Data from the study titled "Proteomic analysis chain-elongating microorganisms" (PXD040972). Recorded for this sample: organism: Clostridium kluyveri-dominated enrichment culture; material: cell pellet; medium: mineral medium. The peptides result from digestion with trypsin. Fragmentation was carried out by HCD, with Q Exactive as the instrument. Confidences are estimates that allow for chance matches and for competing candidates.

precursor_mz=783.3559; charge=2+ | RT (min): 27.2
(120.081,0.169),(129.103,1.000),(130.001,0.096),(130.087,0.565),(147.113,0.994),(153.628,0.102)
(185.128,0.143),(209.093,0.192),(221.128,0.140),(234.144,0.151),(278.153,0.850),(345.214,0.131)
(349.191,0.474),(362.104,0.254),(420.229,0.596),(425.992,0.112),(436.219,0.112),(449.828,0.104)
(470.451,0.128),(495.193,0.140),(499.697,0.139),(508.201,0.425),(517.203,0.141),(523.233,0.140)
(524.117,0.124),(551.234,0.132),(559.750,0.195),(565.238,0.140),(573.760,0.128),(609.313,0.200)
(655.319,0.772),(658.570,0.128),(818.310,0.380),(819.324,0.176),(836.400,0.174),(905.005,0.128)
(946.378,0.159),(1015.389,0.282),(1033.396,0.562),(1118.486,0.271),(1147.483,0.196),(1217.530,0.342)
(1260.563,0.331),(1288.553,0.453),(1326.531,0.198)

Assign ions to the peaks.
y1 at 147.113; y2 at 278.153; y3 at 349.191; y4 at 420.229; b7 at 818.310; b8 at 946.378; b9 at 1033.396; b9++ at 517.203; b11 at 1217.530; b12 at 1288.553; y1-H2O at 129.103; y1-NH3 at 130.087; b9-H2O at 1015.389; b9-H2O++ at 508.201; b10-NH3++ at 565.238; a12 at 1260.563; internal-IA at 185.128

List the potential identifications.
{"VC(+57.02)GRDDDQSIAAMK": "99%"}